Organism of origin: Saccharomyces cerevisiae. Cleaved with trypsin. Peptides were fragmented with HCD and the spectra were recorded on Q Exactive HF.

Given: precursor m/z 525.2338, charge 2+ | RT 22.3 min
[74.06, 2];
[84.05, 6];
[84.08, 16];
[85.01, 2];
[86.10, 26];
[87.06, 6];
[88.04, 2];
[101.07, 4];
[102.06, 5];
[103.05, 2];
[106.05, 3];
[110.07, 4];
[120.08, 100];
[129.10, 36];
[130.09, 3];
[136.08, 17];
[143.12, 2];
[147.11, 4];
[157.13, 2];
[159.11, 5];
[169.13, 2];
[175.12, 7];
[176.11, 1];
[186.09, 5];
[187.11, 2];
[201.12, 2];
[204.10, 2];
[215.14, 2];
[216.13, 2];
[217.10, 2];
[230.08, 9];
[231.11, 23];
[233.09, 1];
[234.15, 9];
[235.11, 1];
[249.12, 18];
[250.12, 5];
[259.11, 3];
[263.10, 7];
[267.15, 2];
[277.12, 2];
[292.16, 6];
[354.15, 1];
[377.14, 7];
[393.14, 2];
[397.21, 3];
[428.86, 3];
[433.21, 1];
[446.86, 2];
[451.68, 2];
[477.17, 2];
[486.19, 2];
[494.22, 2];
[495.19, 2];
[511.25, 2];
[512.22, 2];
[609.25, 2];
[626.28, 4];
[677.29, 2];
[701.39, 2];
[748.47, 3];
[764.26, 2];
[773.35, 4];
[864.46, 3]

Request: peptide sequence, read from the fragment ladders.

Precursor: m/z 525.2338; charge: 2+; neutral mass: 1048.453 Da.

With water plus a proton (19.018) as the starting point, the y ladder from the C-terminus reads:
y1 106.05: +87.03 = S
y2 234.15: +128.10 = K
y3 397.21: +163.06 = Y
y4 511.25: +114.04 = N
y5 626.28: +115.03 = D
y6 773.35: +147.07 = F
Gap from the last y ion to MH+: 276.11 = a gap that could be E + F

Putting the steps together: <276.11>FDNYKS. This is not a full sequence.

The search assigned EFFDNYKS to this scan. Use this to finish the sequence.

EF weighs 276.111, for the gap of 276.11.
Total: 1048.450 Da calculated, 1048.453 Da from the precursor.

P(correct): 0.99
What each peak is: immonium E-H2O (84.05), immonium K-NH3 (84.08), immonium N (87.06), y1-H2O+ (88.04), a1+ (102.06), y1+ (106.05), immonium F (120.08), immonium Y (136.08), y2-H2O+ (216.13), DN internal (230.08), y2+ (234.15), FD-CO internal (235.11), a2+ (249.12), b2-H2O+ (259.11), FD internal (263.10), b2+ (277.12), YK internal (292.16), FDN internal (377.14), DNY internal (393.14), y3+ (397.21), y4-NH3+ (494.22), y4+ (511.25), y5-NH3+ (609.25), y5+ (626.28), y6+ (773.35)